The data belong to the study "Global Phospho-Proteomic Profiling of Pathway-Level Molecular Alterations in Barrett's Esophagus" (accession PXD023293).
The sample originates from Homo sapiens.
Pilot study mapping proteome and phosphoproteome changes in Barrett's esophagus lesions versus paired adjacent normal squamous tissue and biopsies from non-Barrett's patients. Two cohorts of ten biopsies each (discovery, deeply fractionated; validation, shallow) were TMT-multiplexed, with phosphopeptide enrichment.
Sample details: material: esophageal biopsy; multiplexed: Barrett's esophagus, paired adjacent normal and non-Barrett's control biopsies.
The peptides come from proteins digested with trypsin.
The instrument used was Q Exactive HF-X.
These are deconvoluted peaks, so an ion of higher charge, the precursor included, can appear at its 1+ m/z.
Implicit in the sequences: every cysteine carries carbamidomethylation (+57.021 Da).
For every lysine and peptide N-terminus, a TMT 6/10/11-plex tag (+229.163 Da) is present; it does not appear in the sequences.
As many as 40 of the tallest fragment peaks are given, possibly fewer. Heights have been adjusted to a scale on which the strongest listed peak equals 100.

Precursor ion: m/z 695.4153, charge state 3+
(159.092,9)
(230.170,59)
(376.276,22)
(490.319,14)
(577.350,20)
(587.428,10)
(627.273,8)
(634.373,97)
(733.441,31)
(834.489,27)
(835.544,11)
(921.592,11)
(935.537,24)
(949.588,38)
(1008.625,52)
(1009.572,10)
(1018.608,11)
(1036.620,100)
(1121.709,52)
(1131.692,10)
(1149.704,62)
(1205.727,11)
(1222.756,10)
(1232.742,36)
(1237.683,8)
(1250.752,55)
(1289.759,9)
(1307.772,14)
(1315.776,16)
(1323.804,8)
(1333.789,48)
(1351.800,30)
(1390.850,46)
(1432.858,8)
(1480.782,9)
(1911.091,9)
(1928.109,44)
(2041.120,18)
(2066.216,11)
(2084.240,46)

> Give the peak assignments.
376.276 y1+
490.319 y2+
577.350 y3+
634.373 y4+
733.441 y5+
834.489 y6+
935.537 y7+
587.428 b1+
835.544 b3+
949.588 b4+
1036.620 b5+
1149.704 b6+
1250.752 b7+
1351.800 b8+
1480.782 y12-NH3+
1018.608 b5-H2O+
1131.692 b6-H2O+
1232.742 b7-H2O+
1333.789 b8-H2O+
1432.858 b9-H2O+
921.592 a4+
1008.625 a5+
1121.709 a6+
1222.756 a7+
1323.804 a8+
2084.240 parent+
230.170 whole tag

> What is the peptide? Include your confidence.
KFTNSLTTVGSNK
Probability correct: 99%

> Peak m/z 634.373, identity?
At m/z 634.373 the ion is y4+, which denotes the last 4 residues (GSNK), charge 1+.

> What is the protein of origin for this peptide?
Protein NOXP20 (FAM114A1, Q8IWE2), residues 503 to 515.

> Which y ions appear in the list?
y1, y2, y3, y4, y5, y6 and y7.

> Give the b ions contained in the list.
b1, b3, b4, b5, b6, b7 and b8.